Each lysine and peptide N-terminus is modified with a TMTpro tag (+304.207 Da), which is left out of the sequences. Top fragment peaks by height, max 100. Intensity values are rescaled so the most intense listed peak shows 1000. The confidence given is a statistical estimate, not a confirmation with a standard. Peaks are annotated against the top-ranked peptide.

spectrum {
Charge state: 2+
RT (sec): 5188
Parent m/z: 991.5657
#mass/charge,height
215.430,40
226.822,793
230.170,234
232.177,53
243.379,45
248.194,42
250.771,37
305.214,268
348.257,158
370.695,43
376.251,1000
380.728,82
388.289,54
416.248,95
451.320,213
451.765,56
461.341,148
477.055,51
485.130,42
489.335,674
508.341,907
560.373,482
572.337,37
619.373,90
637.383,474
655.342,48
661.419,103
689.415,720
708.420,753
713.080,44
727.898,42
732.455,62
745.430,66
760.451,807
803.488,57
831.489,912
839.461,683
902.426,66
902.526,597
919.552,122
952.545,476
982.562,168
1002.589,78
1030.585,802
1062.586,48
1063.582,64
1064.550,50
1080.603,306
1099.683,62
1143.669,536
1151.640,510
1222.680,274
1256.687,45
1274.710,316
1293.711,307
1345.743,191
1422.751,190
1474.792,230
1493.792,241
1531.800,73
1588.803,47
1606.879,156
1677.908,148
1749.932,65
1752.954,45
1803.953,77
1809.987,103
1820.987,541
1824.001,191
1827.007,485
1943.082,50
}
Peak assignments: [(451.320, "y1+"), (508.341, "y2+"), (637.383, "y3+"), (708.420, "y4+"), (839.461, "y5+"), (952.545, "y6+"), (1080.603, "y7+"), (1151.640, "y8+"), (1222.680, "y9+"), (1293.711, "y10+"), (1422.751, "y11+"), (1493.792, "y12+"), (1606.879, "y13+"), (376.251, "b1+"), (489.335, "b2+"), (560.373, "b3+"), (689.415, "b4+"), (760.451, "b5+"), (831.489, "b6+"), (902.526, "b7+"), (1030.585, "b8+"), (1143.669, "b9+"), (1274.710, "b10+"), (1345.743, "b11+"), (1474.792, "b12+"), (1531.800, "b13+"), (619.373, "y3-H2O+"), (1062.586, "y7-H2O+"), (1063.582, "y7-NH3+"), (1256.687, "b10-H2O+"), (348.257, "a1+"), (461.341, "a2+"), (661.419, "a4+"), (732.455, "a5+"), (1002.589, "a8+"), (982.562, "prec-H2O++"), (305.214, "whole tag")]
Best candidate: AIAEAAAQLMAEGK, confident
Modifications: only the fixed ones
Formula: C74[13C]14H150N18[15N]4O26S
Theoretical neutral mass: 1981.1163 Da
Matched intensity: 78%
Bond coverage: 13 of 13
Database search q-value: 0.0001
Observed mass: 1981.117 Da
Order taken from the database: none

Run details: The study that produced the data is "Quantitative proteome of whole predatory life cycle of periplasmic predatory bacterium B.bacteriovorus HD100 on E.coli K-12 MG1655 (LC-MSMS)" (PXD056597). Sample organism: Bdellovibrio bacteriovorus HD100. The sample: strain: HD100 and K-12 MG1655; material: cell pellet; genotype: wild type; medium: Ca/HEPES buffer. The enzyme used for digestion was trypsin. Recorded on Orbitrap Fusion Lumos.